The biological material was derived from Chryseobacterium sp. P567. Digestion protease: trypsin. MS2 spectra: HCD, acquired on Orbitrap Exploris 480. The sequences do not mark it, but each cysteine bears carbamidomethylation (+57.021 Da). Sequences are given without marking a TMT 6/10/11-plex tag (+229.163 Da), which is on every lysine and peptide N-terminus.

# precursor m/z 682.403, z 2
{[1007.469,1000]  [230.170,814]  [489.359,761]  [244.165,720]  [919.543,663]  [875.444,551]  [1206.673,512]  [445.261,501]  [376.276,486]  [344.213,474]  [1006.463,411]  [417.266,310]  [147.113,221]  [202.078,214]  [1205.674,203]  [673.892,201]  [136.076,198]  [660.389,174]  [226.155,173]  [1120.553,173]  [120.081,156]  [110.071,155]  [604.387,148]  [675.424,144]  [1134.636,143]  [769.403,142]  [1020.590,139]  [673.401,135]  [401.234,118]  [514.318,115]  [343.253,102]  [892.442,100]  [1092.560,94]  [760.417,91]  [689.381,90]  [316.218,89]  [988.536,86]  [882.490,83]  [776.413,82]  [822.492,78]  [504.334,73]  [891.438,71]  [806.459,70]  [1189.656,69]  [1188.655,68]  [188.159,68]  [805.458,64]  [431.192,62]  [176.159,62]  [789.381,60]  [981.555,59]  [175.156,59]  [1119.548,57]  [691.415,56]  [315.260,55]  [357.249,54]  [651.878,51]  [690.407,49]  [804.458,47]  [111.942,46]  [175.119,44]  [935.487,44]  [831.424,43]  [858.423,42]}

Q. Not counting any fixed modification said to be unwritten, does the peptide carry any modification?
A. No reportable modification.

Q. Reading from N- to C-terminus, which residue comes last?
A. Lysine, i.e. K.

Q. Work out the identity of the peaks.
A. 120.081 (imm(F)), 230.170 (whole tag), 316.218 (a1), 344.213 (b1), 376.276 (y1), 417.266 (a2), 431.192 (PFAD internal), 445.261 (b2), 489.359 (y2), 514.318 (a3), 604.387 (y3), 673.401 (prec-18(2+)), 673.892 (prec-17(2+)), 675.424 (y4), 689.381 (b4), 760.417 (b5), 805.458 (y5-17), 822.492 (y5), 858.423 (b6-17), 875.444 (b6), 919.543 (y6), 988.536 (b7), 1020.590 (y7)

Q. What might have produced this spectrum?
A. NTPFADIK
Estimated confidence: almost certain
Could also be: nothing close

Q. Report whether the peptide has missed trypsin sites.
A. Missed sites: 0.

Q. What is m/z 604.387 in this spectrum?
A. The peak at m/z 604.387 belongs to y3, i.e. the last 3 residues (DIK), charge 1+.

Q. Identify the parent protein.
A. Uncharacterized protein (EU348_18085, A0A411DRI6, Chryseobacterium indologenes), residues 352 to 359.

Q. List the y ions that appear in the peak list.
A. y1, y2, y3, y4, y5, y6 and y7.